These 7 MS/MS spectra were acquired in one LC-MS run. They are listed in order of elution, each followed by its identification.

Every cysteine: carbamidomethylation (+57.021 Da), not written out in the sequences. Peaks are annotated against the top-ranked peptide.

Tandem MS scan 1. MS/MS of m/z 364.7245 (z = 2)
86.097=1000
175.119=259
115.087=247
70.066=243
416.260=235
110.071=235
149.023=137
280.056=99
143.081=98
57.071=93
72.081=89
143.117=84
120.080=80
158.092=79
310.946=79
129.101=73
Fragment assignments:
| m/z | ion |
|---|---|
| 86.097 | L/I immonium |
| 115.087 | a2 |
| 143.081 | b2 |
| 158.092 | y1-NH3 |
| 175.119 | y1 |
| 416.260 | y4 |
Candidates:
  AAGIGALR (highly likely)
Calculated mass: 727.4341 Da
Backbone bonds with an ion: 3 of 7
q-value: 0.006

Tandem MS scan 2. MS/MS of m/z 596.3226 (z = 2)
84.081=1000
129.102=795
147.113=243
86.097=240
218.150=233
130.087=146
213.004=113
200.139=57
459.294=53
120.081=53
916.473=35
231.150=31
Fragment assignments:
| m/z | ion |
|---|---|
| 84.081 | K-NH3 immonium |
| 86.097 | L/I immonium |
| 120.081 | F immonium |
| 129.102 | y1-H2O |
| 130.087 | y1-NH3 |
| 147.113 | y1 |
| 200.139 | y2-H2O |
| 218.150 | y2 |
| 459.294 | y5 |
| 916.473 | y9 |
Candidates:
  KFDDQVGAIAK (highly likely)
Calculated mass: 1190.6295 Da
Backbone bonds with an ion: 4 of 10
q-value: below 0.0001

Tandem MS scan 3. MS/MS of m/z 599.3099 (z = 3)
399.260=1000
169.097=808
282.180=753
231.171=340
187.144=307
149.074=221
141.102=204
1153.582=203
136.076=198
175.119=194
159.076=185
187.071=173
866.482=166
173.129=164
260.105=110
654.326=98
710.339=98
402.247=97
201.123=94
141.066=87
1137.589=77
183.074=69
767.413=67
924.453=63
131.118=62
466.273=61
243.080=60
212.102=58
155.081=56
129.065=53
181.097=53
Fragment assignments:
| m/z | ion |
|---|---|
| 175.119 | y1 |
| 243.080 | b2-NH3 |
| 260.105 | b2 |
| 402.247 | y3 |
| 654.326 | y5 |
| 767.413 | y6 |
| 866.482 | y7 |
| 1137.589 | y10 |
Candidates:
  MQQASLDGVVIHDINR (highly likely)
Calculated mass: 1794.9047 Da
Backbone bonds with an ion: 7 of 15
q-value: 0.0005

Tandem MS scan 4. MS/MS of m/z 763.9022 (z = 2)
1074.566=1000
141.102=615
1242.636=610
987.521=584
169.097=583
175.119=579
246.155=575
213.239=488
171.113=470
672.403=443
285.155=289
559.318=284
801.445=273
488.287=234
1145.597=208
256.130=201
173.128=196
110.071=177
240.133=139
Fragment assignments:
| m/z | ion |
|---|---|
| 141.102 | internal PA-CO |
| 169.097 | internal PA |
| 171.113 | b2 |
| 175.119 | y1 |
| 246.155 | y2 |
| 256.130 | internal PAS |
| 285.155 | b3 |
| 488.287 | y4 |
| 559.318 | y5 |
| 672.403 | y6 |
| 801.445 | y7 |
| 987.521 | y8 |
| 1074.566 | y9 |
| 1145.597 | y10 |
| 1242.636 | y11 |
Candidates:
  IGNPASWELALEAR (almost certain)
Calculated mass: 1525.7889 Da
Backbone bonds with an ion: 11 of 13
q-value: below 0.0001

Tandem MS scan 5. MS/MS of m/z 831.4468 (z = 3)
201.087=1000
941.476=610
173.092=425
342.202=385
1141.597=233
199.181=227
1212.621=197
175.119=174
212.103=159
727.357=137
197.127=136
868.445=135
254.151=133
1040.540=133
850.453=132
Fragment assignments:
| m/z | ion |
|---|---|
| 173.092 | a2 |
| 175.119 | y1 |
| 197.127 | internal VP |
| 201.087 | b2 |
| 727.357 | y5 |
| 941.476 | y7 |
| 1040.540 | y8 |
| 1141.597 | y9 |
| 1212.621 | y10 |
Candidates:
  EAVPVKAENQTLATVTLQNYFR (highly likely)
Calculated mass: 2491.3071 Da
Backbone bonds with an ion: 7 of 21
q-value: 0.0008

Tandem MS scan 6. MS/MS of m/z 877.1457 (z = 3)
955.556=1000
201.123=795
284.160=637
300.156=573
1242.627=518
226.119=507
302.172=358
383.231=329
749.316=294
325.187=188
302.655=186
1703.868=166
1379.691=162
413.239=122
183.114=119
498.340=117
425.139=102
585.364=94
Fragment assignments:
| m/z | ion |
|---|---|
| 183.114 | b2-H2O |
| 201.123 | b2 |
| 226.119 | internal PQ |
| 284.160 | b3-H2O |
| 300.156 | internal LDA |
| 302.172 | b3 |
| 325.187 | internal PQV |
| 383.231 | b4-H2O |
| 413.239 | internal LDAL |
| 425.139 | internal HGDD |
| 498.340 | y4 |
| 955.556 | y9 |
| 1242.627 | y12 |
| 1379.691 | y13 |
| 1703.868 | y16 |
Candidates:
  TVTVLDALIPQVHGDDPATTSPLLR (highly likely)
Calculated mass: 2628.4123 Da
Backbone bonds with an ion: 7 of 24
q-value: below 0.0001

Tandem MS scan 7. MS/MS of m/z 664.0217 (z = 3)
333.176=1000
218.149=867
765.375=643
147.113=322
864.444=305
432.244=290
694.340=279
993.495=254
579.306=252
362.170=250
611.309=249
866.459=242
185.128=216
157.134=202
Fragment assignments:
| m/z | ion |
|---|---|
| 147.113 | y1 |
| 157.134 | internal AI-CO |
| 185.128 | internal AI |
| 218.149 | y2 |
| 333.176 | y3 |
| 362.170 | internal DFV |
| 432.244 | y4 |
| 611.309 | b7-H2O |
| 694.340 | y6 |
| 765.375 | y7 |
| 864.444 | y8 |
| 993.495 | y9 |
Candidates:
  TQGGAITLAALEVADFVDAK (highly likely)
Calculated mass: 1989.0419 Da
Backbone bonds with an ion: 8 of 19
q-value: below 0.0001

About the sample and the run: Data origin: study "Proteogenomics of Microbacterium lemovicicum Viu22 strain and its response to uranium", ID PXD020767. Sample origin: Microbacterium sp. LEw-1055. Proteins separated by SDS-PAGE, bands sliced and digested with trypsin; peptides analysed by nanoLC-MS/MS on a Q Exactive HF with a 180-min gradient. The sample: strain: Viu22. The digesting enzyme was trypsin. MS/MS acquired on Q Exactive HF.